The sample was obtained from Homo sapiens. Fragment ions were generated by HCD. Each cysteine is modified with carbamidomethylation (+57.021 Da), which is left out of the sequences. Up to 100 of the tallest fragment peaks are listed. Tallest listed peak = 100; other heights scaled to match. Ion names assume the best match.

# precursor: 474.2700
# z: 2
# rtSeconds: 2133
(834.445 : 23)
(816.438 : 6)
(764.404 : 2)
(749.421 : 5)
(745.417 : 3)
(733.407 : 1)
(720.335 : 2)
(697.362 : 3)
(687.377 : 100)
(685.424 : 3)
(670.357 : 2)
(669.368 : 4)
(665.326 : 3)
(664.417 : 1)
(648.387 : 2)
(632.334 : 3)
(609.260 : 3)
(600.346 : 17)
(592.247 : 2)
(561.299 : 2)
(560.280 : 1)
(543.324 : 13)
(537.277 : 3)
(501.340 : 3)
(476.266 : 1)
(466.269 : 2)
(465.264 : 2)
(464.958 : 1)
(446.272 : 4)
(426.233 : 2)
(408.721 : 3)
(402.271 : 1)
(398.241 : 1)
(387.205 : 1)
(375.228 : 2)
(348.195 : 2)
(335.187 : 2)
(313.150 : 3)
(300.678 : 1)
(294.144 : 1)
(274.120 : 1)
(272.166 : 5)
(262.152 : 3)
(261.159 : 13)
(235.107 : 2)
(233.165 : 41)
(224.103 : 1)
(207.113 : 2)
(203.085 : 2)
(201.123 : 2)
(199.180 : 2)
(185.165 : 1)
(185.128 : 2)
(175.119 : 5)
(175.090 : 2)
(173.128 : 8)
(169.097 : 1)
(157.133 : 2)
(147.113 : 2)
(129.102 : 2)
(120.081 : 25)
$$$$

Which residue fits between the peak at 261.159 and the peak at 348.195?
The residue mass of serine (S) is 87.032, which matches the gap of 87.036.

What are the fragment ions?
[(175.119, "y1 +R"), (262.152, "y2 +S"), (446.272, "y4 +AI"), (543.324, "y5 +P"), (272.166, "y5++"), (600.346, "y6 +G"), (300.678, "y6++"), (687.377, "y7 +S"), (834.445, "y8 +F"), (261.159, "b2 +IF"), (348.195, "b3 +S"), (669.368, "y7-H2O"), (670.357, "y7-NH3"), (335.187, "y7-H2O++"), (816.438, "y8-H2O"), (408.721, "y8-H2O++"), (387.205, "b4-H2O"), (233.165, "a2"), (465.264, "p-H2O++"), (157.133, "AI-CO internal"), (169.097, "PA internal"), (173.128, "IS-CO internal"), (185.128, "AI internal"), (201.123, "IS internal"), (207.113, "FS-CO internal"), (235.107, "FS internal"), (313.150, "SGPA internal"), (120.081, "immonium F")]

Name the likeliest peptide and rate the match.
1. IFSGPAISR [confident, 99%]